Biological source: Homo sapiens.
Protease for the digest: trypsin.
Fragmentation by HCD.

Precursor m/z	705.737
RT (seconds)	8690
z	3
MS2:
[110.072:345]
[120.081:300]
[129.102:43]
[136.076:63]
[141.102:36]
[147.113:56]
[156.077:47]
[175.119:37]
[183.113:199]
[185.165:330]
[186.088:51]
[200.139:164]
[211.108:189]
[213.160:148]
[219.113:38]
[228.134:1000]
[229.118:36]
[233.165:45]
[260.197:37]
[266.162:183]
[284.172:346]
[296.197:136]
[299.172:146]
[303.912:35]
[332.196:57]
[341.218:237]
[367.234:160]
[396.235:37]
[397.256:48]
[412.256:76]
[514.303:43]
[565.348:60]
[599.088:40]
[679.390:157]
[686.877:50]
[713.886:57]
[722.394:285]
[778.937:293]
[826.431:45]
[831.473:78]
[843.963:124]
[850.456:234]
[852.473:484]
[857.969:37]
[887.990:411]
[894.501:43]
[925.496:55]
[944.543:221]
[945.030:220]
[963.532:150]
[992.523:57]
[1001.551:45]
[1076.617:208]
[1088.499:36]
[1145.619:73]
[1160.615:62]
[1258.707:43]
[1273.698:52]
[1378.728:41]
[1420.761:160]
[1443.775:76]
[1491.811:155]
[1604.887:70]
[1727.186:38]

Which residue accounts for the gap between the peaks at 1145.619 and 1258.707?
Spacing 113.088 -> leucine or isoleucine (L/I), residue mass 113.084.

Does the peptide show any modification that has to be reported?
The answer is no.

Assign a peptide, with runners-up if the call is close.
LNLAFIANLFNRYPALHK [firm]

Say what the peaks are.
{"228.134": "b2", "852.473": "y14(2+)", "887.990": "y15(2+)", "284.172": "y2", "110.072": "Imm-H", "120.081": "Imm-F", "778.937": "y13(2+)", "722.394": "y12(2+)", "341.218": "b3", "944.543": "y16(2+)", "211.108": "b2-NH3", "266.162": "y2-H2O", "200.139": "a2", "299.172": "internal NLA", "843.963": "y14-NH3(2+)", "1443.775": "y12", "412.256": "b4", "1145.619": "y9", "136.076": "Imm-Y", "565.348": "y5", "713.886": "y12-NH3(2+)", "332.196": "internal LAF", "147.113": "y1", "186.088": "internal AN", "686.877": "y11(2+)", "397.256": "y3", "1001.551": "y17(2+)", "129.102": "y1-H2O", "1258.707": "y10", "219.113": "internal AF"}

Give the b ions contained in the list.
b2, b3 and b4.

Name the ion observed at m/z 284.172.
m/z 284.172, ion y2, the last 2 residues (HK), charge 1+.